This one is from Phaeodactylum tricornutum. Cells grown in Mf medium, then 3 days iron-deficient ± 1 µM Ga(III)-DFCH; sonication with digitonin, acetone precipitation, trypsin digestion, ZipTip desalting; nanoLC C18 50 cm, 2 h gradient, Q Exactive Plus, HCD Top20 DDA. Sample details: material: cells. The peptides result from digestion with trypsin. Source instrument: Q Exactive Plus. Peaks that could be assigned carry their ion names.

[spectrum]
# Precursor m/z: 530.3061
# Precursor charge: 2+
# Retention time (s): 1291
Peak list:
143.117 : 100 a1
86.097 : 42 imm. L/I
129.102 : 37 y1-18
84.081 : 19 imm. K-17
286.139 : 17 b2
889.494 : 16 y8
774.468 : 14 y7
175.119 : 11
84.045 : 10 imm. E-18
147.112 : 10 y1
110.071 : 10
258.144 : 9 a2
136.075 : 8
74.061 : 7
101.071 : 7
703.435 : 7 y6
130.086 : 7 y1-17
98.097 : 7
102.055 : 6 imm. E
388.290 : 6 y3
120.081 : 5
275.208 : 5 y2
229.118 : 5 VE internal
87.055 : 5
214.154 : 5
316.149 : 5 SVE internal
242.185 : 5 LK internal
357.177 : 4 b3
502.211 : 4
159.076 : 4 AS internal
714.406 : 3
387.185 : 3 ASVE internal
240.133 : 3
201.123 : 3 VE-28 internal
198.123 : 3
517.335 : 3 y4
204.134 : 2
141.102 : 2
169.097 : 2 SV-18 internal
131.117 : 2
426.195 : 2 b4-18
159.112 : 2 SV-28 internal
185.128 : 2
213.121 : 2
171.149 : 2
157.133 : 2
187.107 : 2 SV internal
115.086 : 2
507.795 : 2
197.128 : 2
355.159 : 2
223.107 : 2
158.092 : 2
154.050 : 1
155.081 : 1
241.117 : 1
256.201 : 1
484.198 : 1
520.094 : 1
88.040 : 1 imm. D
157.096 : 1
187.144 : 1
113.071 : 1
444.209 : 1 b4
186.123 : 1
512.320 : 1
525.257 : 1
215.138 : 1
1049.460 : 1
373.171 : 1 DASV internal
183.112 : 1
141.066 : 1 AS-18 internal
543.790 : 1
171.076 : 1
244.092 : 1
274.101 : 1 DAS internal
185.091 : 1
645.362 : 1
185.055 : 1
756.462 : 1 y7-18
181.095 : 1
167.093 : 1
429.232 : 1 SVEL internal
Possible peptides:
1. [+57.0215]-LDASVELKK (85%)
Modified residues: carbamidomethylation on the N-terminus
Theoretical neutral mass: 1058.5972 Da
Matched intensity: 74%
Bond coverage: 8 of 8
Source protein: ATP synthase epsilon chain, chloroplastic (atpE, A0T0D1)
Precursor neutral mass: 1058.598 Da